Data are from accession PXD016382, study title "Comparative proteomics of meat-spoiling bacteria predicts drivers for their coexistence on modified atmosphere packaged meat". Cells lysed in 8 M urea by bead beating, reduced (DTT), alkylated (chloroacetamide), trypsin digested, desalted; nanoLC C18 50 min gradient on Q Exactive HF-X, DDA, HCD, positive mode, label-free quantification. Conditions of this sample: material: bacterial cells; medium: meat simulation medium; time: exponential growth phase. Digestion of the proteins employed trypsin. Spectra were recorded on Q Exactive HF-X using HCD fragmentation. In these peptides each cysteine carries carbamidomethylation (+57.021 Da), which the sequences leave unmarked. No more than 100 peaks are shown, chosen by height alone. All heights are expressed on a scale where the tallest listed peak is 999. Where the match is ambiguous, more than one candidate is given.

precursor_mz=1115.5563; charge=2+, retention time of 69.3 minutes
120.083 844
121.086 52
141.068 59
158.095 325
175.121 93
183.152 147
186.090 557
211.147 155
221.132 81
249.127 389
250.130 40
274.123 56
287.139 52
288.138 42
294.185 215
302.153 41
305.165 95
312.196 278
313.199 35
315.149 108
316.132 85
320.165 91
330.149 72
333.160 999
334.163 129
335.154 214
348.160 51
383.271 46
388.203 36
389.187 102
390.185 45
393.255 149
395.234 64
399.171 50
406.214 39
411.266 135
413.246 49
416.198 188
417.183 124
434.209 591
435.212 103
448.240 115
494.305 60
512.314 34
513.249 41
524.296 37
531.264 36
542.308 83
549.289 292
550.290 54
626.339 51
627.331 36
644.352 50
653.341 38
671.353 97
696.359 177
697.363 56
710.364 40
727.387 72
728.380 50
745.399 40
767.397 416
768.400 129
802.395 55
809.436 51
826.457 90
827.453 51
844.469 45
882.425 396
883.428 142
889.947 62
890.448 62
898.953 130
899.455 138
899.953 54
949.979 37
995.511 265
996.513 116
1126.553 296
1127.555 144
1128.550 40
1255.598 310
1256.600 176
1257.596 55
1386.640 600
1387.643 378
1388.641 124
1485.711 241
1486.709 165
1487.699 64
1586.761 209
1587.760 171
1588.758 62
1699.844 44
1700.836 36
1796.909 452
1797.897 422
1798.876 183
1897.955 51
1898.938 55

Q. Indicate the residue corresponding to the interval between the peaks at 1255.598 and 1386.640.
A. It works out to 131.042, which fits methionine (M) (residue mass 131.040).

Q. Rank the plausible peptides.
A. NAFTPLTVMEMIDAFTICR
Confidence in the match: confident

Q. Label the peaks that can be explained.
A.
* 333.160 = b3+
* 120.083 = imm. F
* 1386.640 = y11+
* 434.209 = b4+
* 186.090 = b2+
* 1796.909 = y15+
* 1797.897 = y15+ 13C
* 767.397 = y6+
* 882.425 = y7+
* 249.127 = internal FT
* 1387.643 = y11+ 13C
* 158.095 = a2+
* 1255.598 = y10+
* 1126.553 = y9+
* 549.289 = y4+
* 312.196 = internal TPL
* 995.511 = y8+
* 1485.711 = y12+
* 294.185 = internal TPL-H2O
* 335.154 = y2+
* 1586.761 = y13+
* 416.198 = b4-H2O+
* 696.359 = y5+
* 1256.600 = y10+ 13C
* 1587.760 = y13+ 13C
* 1486.709 = y12+ 13C
* 211.147 = internal PL
* 183.152 = internal PL-CO
* 1127.555 = y9+ 13C
* 883.428 = y7+ 13C
* 899.455 = y15++ 13C
* 411.266 = internal PLTV
* 898.953 = y15++
* 768.400 = y6+ 13C
* 334.163 = b3+ 13C
* 417.183 = b4-NH3+
* 1388.641 = y11+ 13C2
* 996.513 = y8+ 13C
* 448.240 = y3+
* 315.149 = b3-H2O+
* 435.212 = b4+ 13C
* 671.353 = internal PLTVME
* 305.165 = a3+
* 175.121 = y1+
* 320.165 = internal AFT
* 826.457 = b8-H2O+
* 316.132 = b3-NH3+
* 542.308 = internal PLTVM
* 221.132 = internal FT-CO
* 727.387 = b7-H2O+
* 890.448 = y15-H2O++ 13C
* 889.947 = y15-H2O++
* 1588.758 = y13+ 13C2
* 697.363 = y5+ 13C
* 1257.596 = y10+ 13C2
* 899.953 = y15++ 13C2
* 550.290 = y4+ 13C
* 121.086 = imm. F 13C
* 1897.955 = y16+
* 827.453 = b8-H2O+ 13C
* 626.339 = b6-H2O+
* 644.352 = b6+
* 413.246 = internal TPLT
* 844.469 = b8+
* 1699.844 = y14+
* 513.249 = b5-H2O+
* 302.153 = internal AFT-H2O
* 250.130 = internal FT 13C
* 1128.550 = y9+ 13C2
* 745.399 = b7+
* 406.214 = a4+
* 531.264 = b5+
* 1700.836 = y14+ 13C
* 313.199 = internal TPL 13C

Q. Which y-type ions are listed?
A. y1, y2, y3, y4, y5, y6, y7, y8, y9, y10, y11, y12, y13, y14, y15 and y16.

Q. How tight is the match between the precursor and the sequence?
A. Compared with the calculated m/z (1115.5389), the error amounts to +15.6 ppm.

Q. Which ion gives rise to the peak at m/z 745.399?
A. For m/z 745.399, the assignment is b7+: the first 7 residues (NAFTPLT), charge 1+.

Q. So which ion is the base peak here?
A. The ion b3+ gives the peak at m/z 333.160; it corresponds to the first 3 residues (NAF), charge 1+.